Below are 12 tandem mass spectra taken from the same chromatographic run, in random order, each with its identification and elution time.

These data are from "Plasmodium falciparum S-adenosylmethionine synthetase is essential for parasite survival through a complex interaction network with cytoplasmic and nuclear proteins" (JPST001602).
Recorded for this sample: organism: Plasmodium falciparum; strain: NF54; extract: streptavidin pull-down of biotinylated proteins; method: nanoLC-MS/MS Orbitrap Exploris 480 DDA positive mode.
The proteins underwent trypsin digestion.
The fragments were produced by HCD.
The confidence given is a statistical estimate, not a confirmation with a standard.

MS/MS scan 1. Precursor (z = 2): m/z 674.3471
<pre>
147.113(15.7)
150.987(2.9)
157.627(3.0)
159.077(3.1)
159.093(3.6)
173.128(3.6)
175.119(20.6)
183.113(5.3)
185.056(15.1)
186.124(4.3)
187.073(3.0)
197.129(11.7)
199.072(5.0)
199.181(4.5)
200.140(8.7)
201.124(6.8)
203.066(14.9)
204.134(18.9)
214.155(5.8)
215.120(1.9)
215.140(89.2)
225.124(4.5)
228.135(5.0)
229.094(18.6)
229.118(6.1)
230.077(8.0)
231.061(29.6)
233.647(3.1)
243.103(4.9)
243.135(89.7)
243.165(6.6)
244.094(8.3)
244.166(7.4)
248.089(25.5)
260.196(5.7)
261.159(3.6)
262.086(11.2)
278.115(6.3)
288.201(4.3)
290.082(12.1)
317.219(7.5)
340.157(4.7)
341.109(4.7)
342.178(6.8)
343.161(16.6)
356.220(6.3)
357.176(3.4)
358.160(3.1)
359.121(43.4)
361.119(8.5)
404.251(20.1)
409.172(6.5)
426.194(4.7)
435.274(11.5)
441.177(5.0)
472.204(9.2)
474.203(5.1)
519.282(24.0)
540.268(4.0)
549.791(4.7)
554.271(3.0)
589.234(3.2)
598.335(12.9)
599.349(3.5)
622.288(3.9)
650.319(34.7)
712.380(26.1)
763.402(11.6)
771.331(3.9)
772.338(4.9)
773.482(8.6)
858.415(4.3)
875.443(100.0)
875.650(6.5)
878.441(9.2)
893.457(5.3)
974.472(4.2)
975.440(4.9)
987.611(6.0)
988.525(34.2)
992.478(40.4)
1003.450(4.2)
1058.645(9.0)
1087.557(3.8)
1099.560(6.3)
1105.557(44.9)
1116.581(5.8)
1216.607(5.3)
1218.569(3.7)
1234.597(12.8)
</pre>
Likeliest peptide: IEIDNLMDSIGK - high, 99%
Interpreted peaks: {"147.113": "y1", "204.134": "y2", "317.219": "y3", "404.251": "y4", "519.282": "y5", "650.319": "y6", "763.402": "y7", "992.478": "y9", "1105.557": "y10", "1234.597": "y11", "243.135": "b2", "356.220": "b3", "186.124": "y2-18", "974.472": "y9-18", "975.440": "y9-17", "1087.557": "y10-18", "1216.607": "y11-18", "225.124": "b2-18", "215.140": "a2", "343.161": "internal-IDN", "358.160": "internal-EID", "474.203": "internal-DNLM"}
Probably mixed in: DDQIYNYFLR (2+), giving y1 175.119, b2 231.061, y2 288.201, b3 359.121, y3 435.274, b4 472.204, y4 598.335, y5 712.380, y6 875.443, y7 988.525, y8 1116.581
Elution time: 35.5 minutes

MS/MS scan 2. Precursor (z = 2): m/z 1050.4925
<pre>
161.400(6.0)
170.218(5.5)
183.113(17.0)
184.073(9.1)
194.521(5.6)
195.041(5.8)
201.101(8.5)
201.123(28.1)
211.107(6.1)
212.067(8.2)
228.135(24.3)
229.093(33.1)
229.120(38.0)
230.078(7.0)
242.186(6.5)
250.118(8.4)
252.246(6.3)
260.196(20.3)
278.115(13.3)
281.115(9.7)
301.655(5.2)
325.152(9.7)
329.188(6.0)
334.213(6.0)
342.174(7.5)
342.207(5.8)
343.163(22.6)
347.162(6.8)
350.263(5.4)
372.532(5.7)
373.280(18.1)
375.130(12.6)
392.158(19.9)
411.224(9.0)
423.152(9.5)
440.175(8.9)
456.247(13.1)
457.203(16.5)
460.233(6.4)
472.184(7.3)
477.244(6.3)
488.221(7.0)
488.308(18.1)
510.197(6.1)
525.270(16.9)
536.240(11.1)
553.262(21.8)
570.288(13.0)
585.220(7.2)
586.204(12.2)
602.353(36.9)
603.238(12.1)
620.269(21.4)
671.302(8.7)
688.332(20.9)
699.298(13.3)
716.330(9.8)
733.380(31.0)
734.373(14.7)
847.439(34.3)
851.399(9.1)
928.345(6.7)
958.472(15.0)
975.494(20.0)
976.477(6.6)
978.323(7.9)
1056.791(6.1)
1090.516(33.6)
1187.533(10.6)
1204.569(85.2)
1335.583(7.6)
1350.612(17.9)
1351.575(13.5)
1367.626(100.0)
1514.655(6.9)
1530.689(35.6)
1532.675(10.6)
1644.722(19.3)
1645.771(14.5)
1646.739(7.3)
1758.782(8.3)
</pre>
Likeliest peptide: IDINNYYNDQNMNDLIK - high, 99%
Interpreted peaks: {"260.196": "y2", "373.280": "y3", "488.308": "y4", "602.353": "y5", "733.380": "y6", "847.439": "y7", "975.494": "y8", "1090.516": "y9", "1204.569": "y10", "1367.626": "y11", "1530.689": "y12", "1644.722": "y13", "1758.782": "y14", "229.120": "b2", "342.207": "b3", "456.247": "b4", "570.288": "b5", "242.186": "y2-18", "958.472": "y8-17", "1187.533": "y10-17", "1350.612": "y11-17", "211.107": "b2-18", "553.262": "b5-17", "716.330": "b6-17", "201.123": "a2", "228.135": "internal-IN", "229.093": "internal-NN", "230.078": "internal-ND", "250.118": "internal-NY-28", "278.115": "internal-NY", "342.174": "internal-INN", "343.163": "internal-DIN", "392.158": "internal-NNY", "457.203": "internal-DINN"}
Elution time: 32.3 minutes

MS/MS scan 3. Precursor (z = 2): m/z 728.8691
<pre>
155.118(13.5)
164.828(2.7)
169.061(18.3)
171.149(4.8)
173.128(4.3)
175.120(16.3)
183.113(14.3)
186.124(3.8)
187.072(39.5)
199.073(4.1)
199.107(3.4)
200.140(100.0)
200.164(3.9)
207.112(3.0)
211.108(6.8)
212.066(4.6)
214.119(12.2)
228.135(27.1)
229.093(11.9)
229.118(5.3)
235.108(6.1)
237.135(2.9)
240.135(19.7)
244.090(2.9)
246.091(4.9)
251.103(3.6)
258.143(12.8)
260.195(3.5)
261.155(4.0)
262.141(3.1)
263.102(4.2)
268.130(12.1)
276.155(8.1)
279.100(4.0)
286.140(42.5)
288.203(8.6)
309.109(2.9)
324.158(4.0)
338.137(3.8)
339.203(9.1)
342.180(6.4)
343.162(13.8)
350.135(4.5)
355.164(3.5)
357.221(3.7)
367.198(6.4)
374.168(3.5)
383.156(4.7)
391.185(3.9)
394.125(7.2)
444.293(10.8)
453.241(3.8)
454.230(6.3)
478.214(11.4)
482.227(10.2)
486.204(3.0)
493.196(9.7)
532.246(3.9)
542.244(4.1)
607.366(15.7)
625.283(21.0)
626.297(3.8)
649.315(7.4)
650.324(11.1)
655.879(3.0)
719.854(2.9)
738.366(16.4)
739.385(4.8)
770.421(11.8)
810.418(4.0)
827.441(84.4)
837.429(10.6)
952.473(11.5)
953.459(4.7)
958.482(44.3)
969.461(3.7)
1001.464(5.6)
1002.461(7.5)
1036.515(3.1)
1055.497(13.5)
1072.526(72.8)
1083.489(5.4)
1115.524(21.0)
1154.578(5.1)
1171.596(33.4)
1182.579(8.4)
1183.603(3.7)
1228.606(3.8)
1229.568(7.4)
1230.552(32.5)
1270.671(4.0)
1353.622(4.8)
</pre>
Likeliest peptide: EGVVNMGYYGVLR - high, 99%
Interpreted peaks: {"175.120": "y1", "288.203": "y2", "444.293": "y4", "770.421": "y6", "827.441": "y7", "958.482": "y8", "1072.526": "y9", "1171.596": "y10", "1270.671": "y11", "187.072": "b2", "286.140": "b3", "810.418": "y7-17", "1055.497": "y9-17", "1154.578": "y10-17", "169.061": "b2-18", "268.130": "b3-18", "367.198": "b4-18", "482.227": "b5-17", "258.143": "a3", "186.124": "internal-VN-28", "214.119": "internal-VN", "246.091": "internal-NM"}
Probably mixed in: NIDYDVIFSDEK (2+), giving b2 228.135, y2 276.155, b3 343.162, y3 391.185, y4 478.214, y5 625.283, y6 738.366, y9 1115.524, y10 1230.552
Elution time: 32.5 minutes

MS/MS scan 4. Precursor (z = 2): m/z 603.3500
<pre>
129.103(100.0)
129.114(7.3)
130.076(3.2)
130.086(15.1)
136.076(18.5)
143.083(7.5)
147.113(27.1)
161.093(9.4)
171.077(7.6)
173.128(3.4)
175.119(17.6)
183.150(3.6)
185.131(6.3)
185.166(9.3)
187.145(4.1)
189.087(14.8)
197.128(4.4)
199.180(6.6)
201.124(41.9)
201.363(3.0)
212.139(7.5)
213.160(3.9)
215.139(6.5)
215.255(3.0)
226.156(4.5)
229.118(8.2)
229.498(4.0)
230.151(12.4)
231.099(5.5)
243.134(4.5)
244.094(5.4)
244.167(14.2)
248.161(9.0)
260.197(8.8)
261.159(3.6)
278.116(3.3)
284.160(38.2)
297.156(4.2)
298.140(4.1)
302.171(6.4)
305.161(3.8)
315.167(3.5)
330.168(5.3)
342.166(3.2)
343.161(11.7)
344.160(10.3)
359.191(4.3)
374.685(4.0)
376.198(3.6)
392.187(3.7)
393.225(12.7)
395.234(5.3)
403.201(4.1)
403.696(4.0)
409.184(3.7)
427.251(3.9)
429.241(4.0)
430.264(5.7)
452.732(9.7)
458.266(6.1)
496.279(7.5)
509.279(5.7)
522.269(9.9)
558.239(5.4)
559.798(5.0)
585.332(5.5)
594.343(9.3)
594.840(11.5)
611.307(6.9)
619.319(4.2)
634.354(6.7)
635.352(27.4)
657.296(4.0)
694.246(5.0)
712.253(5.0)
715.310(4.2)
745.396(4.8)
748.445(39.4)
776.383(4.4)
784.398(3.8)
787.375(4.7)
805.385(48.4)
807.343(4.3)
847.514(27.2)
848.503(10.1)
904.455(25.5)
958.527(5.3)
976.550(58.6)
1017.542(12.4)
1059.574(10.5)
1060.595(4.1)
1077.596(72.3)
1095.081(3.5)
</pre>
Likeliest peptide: KTEVILEAFR - high, 99%
Interpreted peaks: {"175.119": "y1", "393.225": "y3", "522.269": "y4", "635.352": "y5", "748.445": "y6", "847.514": "y7", "976.550": "y8", "1077.596": "y9", "230.151": "b2", "359.191": "b3", "458.266": "b4", "305.161": "y2-17", "376.198": "y3-17", "958.527": "y8-18", "1059.574": "y9-18", "212.139": "b2-18", "342.166": "b3-17", "430.264": "a4", "594.343": "parent-18(2+)", "594.840": "parent-17(2+)", "330.168": "internal-TEV", "129.114": "imm R"}
Probably mixed in: STLVGHDTFTK (2+), giving y1 147.113, b2 189.087, y2 248.161, b3 302.171, y4 496.279, y5 611.307, y7 805.385, y8 904.455, y9 1017.542
Elution time: 29.0 minutes

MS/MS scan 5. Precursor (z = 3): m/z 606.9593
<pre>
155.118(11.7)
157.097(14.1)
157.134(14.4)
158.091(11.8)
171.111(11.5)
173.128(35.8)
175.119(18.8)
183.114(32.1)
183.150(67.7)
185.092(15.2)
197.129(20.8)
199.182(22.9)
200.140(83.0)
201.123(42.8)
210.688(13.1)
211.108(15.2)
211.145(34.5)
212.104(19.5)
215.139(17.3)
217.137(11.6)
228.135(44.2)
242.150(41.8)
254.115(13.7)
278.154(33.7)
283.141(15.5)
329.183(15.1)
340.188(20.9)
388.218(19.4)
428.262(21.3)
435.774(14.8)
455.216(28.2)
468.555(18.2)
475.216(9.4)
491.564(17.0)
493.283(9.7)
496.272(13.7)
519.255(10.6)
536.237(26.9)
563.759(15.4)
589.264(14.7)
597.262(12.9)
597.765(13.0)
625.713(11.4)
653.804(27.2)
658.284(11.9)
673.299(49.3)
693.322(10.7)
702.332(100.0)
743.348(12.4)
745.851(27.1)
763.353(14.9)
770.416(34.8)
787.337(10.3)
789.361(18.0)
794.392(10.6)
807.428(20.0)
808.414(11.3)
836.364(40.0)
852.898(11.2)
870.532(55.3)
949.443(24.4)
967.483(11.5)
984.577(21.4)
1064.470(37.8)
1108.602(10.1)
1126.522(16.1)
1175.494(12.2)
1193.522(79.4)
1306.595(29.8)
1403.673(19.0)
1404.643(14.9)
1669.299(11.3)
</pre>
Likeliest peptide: GALSSPLEDLYHEEMK - high, 99%
Interpreted peaks: {"278.154": "y2", "536.237": "y4", "673.299": "y5", "836.364": "y6", "949.443": "y7", "1064.470": "y8", "1193.522": "y9", "597.262": "y9(2+)", "1306.595": "y10", "653.804": "y10(2+)", "702.332": "y11(2+)", "745.851": "y12(2+)", "789.361": "y13(2+)", "242.150": "b3", "329.183": "b4", "1175.494": "y9-18", "693.322": "y11-18(2+)", "340.188": "internal-PLE", "455.216": "internal-PLED", "597.765": "y9(2+) isotope"}
Elution time: 33.4 minutes

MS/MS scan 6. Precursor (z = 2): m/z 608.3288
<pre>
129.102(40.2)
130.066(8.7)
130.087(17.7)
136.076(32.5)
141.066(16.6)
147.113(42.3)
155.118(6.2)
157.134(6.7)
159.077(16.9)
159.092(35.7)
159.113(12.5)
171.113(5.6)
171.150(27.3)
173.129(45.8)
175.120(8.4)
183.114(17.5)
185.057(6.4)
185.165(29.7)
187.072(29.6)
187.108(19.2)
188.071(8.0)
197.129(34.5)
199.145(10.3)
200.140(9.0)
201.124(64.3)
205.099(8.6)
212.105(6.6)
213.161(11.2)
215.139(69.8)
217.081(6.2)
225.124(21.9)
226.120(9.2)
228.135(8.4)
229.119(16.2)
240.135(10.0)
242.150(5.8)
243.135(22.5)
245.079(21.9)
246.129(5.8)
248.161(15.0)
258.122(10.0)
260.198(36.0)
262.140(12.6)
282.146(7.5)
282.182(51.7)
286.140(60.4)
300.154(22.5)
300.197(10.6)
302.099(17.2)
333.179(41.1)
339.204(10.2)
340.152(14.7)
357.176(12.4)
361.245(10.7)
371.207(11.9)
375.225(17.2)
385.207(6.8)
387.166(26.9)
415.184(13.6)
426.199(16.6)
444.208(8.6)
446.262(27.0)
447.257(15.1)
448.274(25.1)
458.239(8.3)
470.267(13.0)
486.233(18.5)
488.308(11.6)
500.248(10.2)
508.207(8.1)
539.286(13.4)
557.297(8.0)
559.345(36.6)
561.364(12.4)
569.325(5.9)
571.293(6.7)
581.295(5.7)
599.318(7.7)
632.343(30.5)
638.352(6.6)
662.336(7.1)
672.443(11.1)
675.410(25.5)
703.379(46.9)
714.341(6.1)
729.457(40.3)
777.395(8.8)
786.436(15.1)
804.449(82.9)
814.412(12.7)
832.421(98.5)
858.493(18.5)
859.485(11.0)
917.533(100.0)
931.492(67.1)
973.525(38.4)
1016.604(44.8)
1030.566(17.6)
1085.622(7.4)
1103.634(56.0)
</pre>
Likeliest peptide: ELDEGLALDIK - high, 99%
Interpreted peaks: {"147.113": "y1", "260.198": "y2", "375.225": "y3", "488.308": "y4", "559.345": "y5", "729.457": "y7", "858.493": "y8", "973.525": "y9", "243.135": "b2", "129.102": "y1-18", "130.087": "y1-17", "225.124": "b2-18", "340.152": "b3-18", "215.139": "a2", "599.318": "parent-18(2+)"}
Probably mixed in: ISVIENLSITK (2+), giving b2 201.124, y2 248.161, y3 361.245, y5 561.364, y7 804.449, y8 917.533, y9 1016.604, y10 1103.634
Elution time: 31.8 minutes

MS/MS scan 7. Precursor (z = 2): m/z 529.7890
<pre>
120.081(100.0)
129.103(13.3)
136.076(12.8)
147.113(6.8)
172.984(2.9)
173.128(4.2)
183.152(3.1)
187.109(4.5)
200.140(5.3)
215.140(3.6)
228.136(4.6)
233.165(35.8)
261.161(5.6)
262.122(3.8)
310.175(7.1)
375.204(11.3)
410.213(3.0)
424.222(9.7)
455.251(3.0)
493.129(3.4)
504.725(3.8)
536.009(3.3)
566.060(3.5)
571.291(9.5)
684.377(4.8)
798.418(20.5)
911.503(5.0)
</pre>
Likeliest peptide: FLNLFNYK - high, 98%
Interpreted peaks: {"147.113": "y1", "310.175": "y2", "424.222": "y3", "571.291": "y4", "684.377": "y5", "798.418": "y6", "911.503": "y7", "261.161": "b2", "375.204": "b3", "129.103": "y1-18", "233.165": "a2", "200.140": "internal-LN-28", "228.136": "internal-LN", "262.122": "internal-FN", "120.081": "imm F", "136.076": "imm Y"}
Elution time: 36.5 minutes

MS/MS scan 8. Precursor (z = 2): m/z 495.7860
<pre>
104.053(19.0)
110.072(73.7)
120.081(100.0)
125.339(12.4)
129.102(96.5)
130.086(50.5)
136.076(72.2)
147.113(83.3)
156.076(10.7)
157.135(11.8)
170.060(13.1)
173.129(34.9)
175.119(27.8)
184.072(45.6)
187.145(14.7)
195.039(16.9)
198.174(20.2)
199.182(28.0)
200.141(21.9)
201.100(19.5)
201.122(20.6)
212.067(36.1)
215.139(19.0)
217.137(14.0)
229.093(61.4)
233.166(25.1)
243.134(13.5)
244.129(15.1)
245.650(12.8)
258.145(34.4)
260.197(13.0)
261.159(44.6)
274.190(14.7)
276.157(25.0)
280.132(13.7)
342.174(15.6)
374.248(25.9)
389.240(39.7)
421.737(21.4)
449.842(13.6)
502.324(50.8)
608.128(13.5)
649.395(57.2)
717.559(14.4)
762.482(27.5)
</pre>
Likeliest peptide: NNLFIIEK - high, 99%
Interpreted peaks: {"147.113": "y1", "276.157": "y2", "389.240": "y3", "502.324": "y4", "649.395": "y5", "762.482": "y6", "229.093": "b2", "342.174": "b3", "129.102": "y1-18", "130.086": "y1-17", "258.145": "y2-18", "212.067": "b2-17", "201.100": "a2", "215.139": "internal-IE-28", "233.166": "internal-LF-28", "243.134": "internal-IE", "261.159": "internal-LF", "120.081": "imm F"}
Elution time: 30.2 minutes

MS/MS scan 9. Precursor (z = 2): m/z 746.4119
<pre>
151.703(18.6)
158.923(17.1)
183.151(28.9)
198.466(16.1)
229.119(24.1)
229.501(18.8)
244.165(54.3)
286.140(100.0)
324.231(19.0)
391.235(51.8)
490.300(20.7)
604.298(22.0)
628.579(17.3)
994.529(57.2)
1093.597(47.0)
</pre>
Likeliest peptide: GDLIVEFDIVFPK - high, 99%
Interpreted peaks: {"244.165": "y2", "391.235": "y3", "490.300": "y4", "994.529": "y8", "1093.597": "y9", "286.140": "b3", "229.119": "internal-DL"}
Elution time: 45.1 minutes

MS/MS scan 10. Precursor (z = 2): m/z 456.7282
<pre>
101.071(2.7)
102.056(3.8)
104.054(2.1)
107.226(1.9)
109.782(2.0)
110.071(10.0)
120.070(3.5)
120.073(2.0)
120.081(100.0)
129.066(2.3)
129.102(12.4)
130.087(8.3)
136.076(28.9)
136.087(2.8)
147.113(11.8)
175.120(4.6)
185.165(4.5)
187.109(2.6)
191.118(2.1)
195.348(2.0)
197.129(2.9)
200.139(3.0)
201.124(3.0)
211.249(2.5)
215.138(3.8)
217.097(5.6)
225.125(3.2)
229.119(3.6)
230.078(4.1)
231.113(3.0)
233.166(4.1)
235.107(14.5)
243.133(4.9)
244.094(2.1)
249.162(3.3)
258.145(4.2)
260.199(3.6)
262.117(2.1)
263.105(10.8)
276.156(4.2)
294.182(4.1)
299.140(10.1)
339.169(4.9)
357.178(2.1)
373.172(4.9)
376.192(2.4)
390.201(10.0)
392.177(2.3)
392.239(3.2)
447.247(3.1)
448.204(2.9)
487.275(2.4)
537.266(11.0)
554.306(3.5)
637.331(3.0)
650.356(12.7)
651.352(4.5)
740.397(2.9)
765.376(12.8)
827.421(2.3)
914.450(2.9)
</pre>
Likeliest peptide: FDLFNEK - high, 99%
Interpreted peaks: {"147.113": "y1", "276.156": "y2", "390.201": "y3", "537.266": "y4", "650.356": "y5", "765.376": "y6", "263.105": "b2", "376.192": "b3", "129.102": "y1-18", "130.087": "y1-17", "258.145": "y2-18", "373.172": "y3-17", "235.107": "a2", "201.124": "internal-DL-28", "229.119": "internal-DL", "244.094": "internal-NE", "102.056": "imm E", "120.081": "imm F"}
Elution time: 29.9 minutes

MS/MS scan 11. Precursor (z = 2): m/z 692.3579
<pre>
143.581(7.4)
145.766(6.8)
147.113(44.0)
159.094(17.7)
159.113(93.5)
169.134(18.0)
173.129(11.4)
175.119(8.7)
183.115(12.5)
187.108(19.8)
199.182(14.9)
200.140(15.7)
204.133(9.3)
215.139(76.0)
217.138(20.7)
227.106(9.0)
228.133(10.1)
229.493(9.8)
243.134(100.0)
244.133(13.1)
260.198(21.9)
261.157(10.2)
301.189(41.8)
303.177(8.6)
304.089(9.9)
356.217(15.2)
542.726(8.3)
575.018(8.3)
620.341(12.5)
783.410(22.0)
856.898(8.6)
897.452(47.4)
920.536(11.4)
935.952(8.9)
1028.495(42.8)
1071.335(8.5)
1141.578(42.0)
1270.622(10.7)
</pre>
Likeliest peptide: LELMNYC[Carbamidomethyl]SLLK - high, 99%
Interpreted peaks: {"147.113": "y1", "260.198": "y2", "620.341": "y5", "783.410": "y6", "897.452": "y7", "1028.495": "y8", "1141.578": "y9", "1270.622": "y10", "243.134": "b2", "356.217": "b3", "215.139": "a2"}
Elution time: 36.6 minutes

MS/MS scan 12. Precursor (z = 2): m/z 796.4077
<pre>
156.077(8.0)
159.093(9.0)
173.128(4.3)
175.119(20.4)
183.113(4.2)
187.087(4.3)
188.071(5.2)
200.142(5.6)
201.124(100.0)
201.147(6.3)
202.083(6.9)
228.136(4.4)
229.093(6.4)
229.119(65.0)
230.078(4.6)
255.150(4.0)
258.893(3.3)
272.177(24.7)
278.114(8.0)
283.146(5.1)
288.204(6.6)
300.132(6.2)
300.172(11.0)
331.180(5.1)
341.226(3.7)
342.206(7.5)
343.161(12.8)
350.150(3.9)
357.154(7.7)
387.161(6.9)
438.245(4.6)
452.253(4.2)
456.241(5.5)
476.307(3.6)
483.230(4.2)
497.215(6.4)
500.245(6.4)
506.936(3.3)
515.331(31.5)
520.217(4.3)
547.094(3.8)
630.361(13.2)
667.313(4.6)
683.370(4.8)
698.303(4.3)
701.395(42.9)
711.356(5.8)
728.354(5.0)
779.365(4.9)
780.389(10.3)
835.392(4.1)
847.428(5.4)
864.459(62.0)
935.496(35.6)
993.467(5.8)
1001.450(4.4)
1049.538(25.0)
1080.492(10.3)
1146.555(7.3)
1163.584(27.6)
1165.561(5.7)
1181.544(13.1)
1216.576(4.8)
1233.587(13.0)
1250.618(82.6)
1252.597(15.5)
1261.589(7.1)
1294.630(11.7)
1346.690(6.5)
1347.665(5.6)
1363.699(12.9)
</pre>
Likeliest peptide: DIISNNAYADNLIR - high, 99%
Interpreted peaks: {"175.119": "y1", "288.204": "y2", "515.331": "y4", "630.361": "y5", "701.395": "y6", "864.459": "y7", "935.496": "y8", "1049.538": "y9", "1163.584": "y10", "1250.618": "y11", "1363.699": "y12", "229.119": "b2", "342.206": "b3", "728.354": "b7", "847.428": "y7-17", "1146.555": "y10-17", "1233.587": "y11-17", "201.124": "a2", "200.142": "internal-NL-28", "202.083": "internal-SN", "228.136": "internal-NL", "229.093": "internal-NN", "230.078": "internal-DN", "300.132": "internal-NNA", "343.161": "internal-DNL", "387.161": "internal-SNNA"}
Elution time: 31.5 minutes